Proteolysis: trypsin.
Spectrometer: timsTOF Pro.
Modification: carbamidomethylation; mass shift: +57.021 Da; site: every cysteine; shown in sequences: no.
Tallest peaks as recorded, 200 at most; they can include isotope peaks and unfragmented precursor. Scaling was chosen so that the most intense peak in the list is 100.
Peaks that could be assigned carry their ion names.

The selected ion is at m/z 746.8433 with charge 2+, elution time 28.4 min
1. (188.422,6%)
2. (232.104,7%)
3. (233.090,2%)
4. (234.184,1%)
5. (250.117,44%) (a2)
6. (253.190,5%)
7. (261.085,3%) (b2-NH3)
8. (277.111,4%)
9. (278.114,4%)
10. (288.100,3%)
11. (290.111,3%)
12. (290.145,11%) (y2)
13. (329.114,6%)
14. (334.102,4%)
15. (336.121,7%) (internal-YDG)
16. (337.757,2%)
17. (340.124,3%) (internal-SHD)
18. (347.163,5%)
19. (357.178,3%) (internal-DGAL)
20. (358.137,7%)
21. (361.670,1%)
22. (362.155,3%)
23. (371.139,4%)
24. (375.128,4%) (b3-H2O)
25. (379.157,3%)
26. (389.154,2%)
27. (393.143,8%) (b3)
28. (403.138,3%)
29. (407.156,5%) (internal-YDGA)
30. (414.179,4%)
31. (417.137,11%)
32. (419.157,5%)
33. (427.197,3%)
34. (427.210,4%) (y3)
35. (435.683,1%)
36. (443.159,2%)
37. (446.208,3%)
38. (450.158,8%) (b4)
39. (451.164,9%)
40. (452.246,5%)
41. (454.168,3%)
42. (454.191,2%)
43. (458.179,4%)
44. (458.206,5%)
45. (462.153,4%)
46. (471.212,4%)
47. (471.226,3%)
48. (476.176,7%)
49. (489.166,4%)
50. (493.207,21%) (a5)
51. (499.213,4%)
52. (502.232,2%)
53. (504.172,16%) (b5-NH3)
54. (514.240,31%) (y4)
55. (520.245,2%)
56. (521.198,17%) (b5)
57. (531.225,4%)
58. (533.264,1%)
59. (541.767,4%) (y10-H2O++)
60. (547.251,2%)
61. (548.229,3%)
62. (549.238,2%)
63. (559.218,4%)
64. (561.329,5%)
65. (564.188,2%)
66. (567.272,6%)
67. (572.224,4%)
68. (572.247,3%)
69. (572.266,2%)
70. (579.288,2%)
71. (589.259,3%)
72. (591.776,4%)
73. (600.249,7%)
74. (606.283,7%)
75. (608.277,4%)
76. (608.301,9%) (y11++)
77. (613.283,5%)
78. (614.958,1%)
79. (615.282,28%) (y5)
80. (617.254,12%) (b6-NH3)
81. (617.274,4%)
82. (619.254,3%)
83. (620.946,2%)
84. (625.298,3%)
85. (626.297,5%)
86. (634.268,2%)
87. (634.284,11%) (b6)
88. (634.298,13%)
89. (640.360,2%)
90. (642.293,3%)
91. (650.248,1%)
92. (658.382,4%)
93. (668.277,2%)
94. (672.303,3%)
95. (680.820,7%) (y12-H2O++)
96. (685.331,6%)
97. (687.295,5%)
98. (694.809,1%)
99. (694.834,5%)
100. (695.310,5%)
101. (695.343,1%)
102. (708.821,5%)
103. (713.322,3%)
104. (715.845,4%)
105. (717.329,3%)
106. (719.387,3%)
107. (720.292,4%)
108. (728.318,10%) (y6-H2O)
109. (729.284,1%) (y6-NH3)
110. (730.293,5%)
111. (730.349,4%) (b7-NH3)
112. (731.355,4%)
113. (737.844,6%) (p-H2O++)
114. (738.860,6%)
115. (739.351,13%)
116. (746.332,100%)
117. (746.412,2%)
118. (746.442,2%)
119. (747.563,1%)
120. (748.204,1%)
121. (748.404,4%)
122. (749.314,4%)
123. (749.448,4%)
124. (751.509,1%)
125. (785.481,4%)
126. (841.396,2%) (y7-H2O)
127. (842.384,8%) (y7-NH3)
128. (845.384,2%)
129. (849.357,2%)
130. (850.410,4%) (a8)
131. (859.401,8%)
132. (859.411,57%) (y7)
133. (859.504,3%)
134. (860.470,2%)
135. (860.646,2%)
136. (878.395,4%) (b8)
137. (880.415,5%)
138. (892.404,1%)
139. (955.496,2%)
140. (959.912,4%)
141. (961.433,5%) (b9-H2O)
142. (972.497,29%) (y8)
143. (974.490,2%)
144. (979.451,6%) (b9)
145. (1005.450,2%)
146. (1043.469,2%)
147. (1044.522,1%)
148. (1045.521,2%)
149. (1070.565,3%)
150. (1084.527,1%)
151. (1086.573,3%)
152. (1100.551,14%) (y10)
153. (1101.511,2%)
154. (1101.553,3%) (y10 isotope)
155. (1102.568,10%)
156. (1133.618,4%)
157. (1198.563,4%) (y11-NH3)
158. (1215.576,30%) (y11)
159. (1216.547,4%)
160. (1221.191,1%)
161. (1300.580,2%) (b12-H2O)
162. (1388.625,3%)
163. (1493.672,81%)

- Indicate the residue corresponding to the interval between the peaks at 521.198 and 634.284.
  Gap 113.086: leucine or isoleucine (L/I), residue mass 113.084.

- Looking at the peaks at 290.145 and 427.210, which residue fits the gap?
  The gap equals 137.065 and corresponds to histidine (H), which has a residue mass of 137.059.

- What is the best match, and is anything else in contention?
  NYDGALLMTSHDR
How sure: very strong, 99%

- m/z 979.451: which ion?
  The annotation at m/z 979.451 is b9, which stands for the first 9 residues (NYDGALLMT), charge 1+.

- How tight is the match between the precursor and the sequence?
  Calculation gives m/z 746.8461, hence an error of -3.7 ppm.

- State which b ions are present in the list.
  b3, b4, b5, b6, b8 and b9.

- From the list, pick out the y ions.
  y2, y3, y4, y5, y7, y8, y10 and y11.